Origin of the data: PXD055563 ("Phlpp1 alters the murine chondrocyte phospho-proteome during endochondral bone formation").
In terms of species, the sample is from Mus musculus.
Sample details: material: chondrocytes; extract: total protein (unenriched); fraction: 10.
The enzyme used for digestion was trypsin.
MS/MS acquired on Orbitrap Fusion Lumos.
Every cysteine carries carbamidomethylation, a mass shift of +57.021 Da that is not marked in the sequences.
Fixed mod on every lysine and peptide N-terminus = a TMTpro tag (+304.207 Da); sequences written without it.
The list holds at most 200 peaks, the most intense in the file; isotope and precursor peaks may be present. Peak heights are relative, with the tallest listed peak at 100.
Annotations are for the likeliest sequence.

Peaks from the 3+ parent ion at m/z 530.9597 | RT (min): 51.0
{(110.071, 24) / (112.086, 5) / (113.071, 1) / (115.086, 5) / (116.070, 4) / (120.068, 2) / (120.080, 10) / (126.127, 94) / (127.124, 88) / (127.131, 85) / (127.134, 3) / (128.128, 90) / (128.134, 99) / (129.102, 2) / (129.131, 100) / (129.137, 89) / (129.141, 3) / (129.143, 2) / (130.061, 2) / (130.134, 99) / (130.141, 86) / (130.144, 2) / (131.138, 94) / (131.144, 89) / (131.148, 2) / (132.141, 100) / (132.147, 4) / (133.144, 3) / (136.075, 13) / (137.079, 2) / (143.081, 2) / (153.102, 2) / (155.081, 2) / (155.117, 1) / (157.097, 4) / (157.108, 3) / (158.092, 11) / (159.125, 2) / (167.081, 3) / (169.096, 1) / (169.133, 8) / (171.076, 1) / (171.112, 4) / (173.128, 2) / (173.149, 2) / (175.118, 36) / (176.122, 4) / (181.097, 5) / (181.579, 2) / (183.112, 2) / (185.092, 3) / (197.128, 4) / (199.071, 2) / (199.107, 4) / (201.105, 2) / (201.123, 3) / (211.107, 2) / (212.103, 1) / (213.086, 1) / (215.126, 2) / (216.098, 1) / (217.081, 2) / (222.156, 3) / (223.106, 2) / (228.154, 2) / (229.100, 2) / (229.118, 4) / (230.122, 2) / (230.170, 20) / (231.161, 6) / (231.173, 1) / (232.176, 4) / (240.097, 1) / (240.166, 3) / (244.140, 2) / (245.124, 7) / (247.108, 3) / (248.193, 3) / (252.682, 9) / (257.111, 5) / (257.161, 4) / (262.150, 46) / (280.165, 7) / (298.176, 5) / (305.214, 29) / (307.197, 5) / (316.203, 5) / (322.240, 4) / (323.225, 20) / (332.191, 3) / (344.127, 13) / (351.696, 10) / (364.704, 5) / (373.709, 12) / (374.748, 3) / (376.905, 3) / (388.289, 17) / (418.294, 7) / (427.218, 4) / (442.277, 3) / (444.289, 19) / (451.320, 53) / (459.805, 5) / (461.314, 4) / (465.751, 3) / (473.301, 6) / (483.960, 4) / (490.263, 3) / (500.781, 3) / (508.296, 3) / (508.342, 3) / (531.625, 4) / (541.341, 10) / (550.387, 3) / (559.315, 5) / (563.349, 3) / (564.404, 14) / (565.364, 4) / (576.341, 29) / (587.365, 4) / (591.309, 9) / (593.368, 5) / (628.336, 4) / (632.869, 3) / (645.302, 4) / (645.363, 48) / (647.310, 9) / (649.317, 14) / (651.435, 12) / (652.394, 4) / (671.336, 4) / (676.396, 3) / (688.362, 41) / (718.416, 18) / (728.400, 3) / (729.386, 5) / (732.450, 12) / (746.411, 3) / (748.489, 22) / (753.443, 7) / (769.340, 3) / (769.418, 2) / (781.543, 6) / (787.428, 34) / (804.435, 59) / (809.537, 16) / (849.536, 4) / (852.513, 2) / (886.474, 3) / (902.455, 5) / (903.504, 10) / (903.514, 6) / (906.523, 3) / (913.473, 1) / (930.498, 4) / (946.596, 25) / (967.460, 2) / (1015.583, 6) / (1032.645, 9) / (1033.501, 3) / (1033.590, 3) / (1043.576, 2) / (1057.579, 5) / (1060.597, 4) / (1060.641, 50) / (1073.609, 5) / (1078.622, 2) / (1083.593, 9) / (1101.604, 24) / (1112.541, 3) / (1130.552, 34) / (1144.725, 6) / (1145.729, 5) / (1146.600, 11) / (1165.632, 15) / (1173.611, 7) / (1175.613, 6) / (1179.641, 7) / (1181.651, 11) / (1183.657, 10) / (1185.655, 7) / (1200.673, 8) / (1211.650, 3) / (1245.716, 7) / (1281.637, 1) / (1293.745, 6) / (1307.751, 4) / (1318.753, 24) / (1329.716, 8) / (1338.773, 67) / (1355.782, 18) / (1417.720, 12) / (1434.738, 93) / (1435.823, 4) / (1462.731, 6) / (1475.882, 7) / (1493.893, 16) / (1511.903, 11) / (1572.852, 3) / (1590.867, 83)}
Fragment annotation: 112.086 is imm(R-NH3); 126.127 is reporter; 127.124 is reporter; 127.131 is reporter; 127.134 is reporter; 128.128 is reporter; 128.134 is reporter; 129.131 is reporter; 129.137 is reporter; 129.141 is reporter; 129.143 is reporter; 130.134 is reporter; 130.141 is reporter; 130.144 is reporter; 131.138 is reporter; 131.144 is reporter; 131.148 is reporter; 132.141 is reporter; 132.147 is reporter; 133.144 is reporter; 157.108 is y1-H2O; 158.092 is y1-NH3; 175.118 is y1; 176.122 is y1 13C; 231.161 is b1 2+; 244.140 is y2-H2O; 245.124 is y2-NH3; 262.150 is y2; 280.165 is internal-VPT-H2O; 298.176 is internal-VPT; 305.214 is intact tag; 344.127 is internal-PMD; 427.218 is internal-PTVE; 461.314 is b1; 490.263 is y4; 500.781 is b6 2+; 541.341 is b2-NH3; 591.309 is y5; 671.336 is y6-NH3; 688.362 is y6; 769.418 is y7-H2O; 787.428 is y7; 804.435 is b4; 886.474 is b5-NH3; 902.455 is y8; 903.504 is b5; 1033.501 is y9; 1073.609 is a7; 1083.593 is b7-H2O; 1101.604 is b7; 1112.541 is y10-H2O; 1130.552 is y10; 1200.673 is b8; 1329.716 is b9; 1590.867 is prec
Rank 1: RPMDVPTVESR, firm
Mods: only the fixed ones; Monoisotopic mass: 1589.8520 Da; Precursor error: +3.3 ppm; Backbone bonds with an ion: 10 of 10; Source protein: Capping protein-inhibiting regulator of actin dynamics (Cracd, Q5PR69); Location: 708-718; Taxon: Mus musculus; Observed mass: 1589.857 Da